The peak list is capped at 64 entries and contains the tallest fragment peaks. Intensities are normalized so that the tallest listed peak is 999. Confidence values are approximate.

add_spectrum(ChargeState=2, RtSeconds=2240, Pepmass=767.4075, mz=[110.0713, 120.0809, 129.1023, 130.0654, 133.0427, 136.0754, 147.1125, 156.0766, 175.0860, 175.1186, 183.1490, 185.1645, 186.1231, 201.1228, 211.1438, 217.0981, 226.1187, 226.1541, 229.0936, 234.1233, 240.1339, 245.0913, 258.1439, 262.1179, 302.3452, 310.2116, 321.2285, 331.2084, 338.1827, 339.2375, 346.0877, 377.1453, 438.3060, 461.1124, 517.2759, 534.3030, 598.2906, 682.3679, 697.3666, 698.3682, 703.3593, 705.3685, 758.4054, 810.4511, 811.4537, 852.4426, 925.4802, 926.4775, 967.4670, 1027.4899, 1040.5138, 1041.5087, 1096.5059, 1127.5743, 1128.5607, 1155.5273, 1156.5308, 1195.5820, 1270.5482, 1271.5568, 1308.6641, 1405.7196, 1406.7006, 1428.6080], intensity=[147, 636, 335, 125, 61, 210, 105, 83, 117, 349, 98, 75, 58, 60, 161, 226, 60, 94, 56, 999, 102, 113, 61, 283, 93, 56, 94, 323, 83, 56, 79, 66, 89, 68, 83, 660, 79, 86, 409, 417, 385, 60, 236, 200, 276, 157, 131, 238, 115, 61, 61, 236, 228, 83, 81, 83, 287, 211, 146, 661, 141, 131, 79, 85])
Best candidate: KPLVEDFMKDVGR - 99%
Modifications: none
Formula: C68H112N18O20S
Explained intensity: 30%
Bonds covered: 9 of 12
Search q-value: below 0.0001
Neutral mass: 1532.800 Da
Assigned peaks:
175.12 y1+
331.21 y3+
705.37 y6+
852.44 y7+
967.47 y8+
1096.51 y9+
1195.58 y10+
598.29 y10++
1308.66 y11+
1405.72 y12+
703.36 y12++
226.15 b2+
339.24 b3+
438.31 b4+
682.37 b6+
321.23 b3-H2O+
758.41 precursor-H2O++
310.21 internal PLV
120.08 imm F
Probable co-eluting peptide: NFDDDDIYPVYR, 2+, precursor 766.34. Ions: b2+ 262.12, y2+ 338.18, b3+ 377.15, y4+ 534.30, y5+ 697.37, y6+ 810.45, y7+ 925.48, y9+ 1155.53, y10+ 1270.55

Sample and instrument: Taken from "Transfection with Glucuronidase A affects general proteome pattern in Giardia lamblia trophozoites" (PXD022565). Derived from Giardia duodenalis assemblage B. Conditions of this sample: strain: WBC6; material: trophozoites; genotype: wild type (untransfected); medium: modified TYI-S-33. Proteolytic enzyme: trypsin. Instrument: Q Exactive HF, HCD.